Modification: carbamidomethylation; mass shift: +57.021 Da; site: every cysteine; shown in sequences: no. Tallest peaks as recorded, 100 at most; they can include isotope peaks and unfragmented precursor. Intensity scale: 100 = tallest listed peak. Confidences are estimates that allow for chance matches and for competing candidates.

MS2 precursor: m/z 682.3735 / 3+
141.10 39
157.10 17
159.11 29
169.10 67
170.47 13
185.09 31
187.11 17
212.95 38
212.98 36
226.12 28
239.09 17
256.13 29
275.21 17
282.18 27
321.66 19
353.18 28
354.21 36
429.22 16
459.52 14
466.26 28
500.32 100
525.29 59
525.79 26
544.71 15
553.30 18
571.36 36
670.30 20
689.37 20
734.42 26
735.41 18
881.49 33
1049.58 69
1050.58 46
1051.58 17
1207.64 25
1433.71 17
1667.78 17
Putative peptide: PSPAISVSVSAPAFYAPQKK (confident, 99%)
Modifications: none; Molecular formula: C95H149N23O27; Share of listed intensity explained: 71%; Bonds covered: 11 of 19; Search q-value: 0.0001; Measured neutral mass: 2044.099 Da
Explained peaks: y4 500.32, y9 1049.58, internal PA 169.10, y9(2+) 525.29, internal PA-CO 141.10, internal PQK 354.21, y5 571.36, y7 881.49, b2 185.09, internal SPA 256.13, internal SV-CO 159.11, internal PQ 226.12, b4 353.18, b5 466.26, internal PAI 282.18, y6 734.42, y9(2+) 13C 525.79, y11 1207.64, b6 553.30, internal SV 187.11, y2 275.21, a2 157.10

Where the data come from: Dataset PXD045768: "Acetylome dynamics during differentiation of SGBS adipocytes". The sample was obtained from Homo sapiens. Peptides were generated by digestion with trypsin. Mass spectrometer: Q Exactive HF.